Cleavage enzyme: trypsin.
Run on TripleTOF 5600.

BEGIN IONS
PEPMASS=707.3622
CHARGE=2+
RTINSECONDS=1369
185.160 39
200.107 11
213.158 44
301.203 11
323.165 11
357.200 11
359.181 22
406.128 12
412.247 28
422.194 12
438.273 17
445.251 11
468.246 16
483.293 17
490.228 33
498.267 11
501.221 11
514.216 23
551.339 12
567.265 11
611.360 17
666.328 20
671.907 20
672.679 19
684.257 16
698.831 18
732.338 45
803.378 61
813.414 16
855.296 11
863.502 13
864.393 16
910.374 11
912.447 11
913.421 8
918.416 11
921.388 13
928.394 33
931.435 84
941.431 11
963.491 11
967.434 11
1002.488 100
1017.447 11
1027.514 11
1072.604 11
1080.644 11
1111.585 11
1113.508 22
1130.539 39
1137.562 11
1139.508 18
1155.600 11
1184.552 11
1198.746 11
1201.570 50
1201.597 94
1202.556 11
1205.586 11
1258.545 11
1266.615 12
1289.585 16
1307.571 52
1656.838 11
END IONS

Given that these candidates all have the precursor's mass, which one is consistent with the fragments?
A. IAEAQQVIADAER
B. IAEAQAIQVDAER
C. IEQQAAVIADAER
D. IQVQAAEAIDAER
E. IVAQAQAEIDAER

E
b and y ions that find a matching peak: 1 for A, 2 for B, 1 for C, 3 for D and 11 for E.

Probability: 99%
Fragment ions: a2 185.160, b2 213.158, y3-H2O 357.200, b4 412.247, b5 483.293, y4 490.228, b6 611.360, prec-NH3++ 698.831, y6 732.338, y7 803.378, y8-H2O 913.421, y8 931.435, y9 1002.488, y10-NH3 1113.508, y10 1130.539, y11-NH3 1184.552, y11 1201.570, y11 isotope 1202.556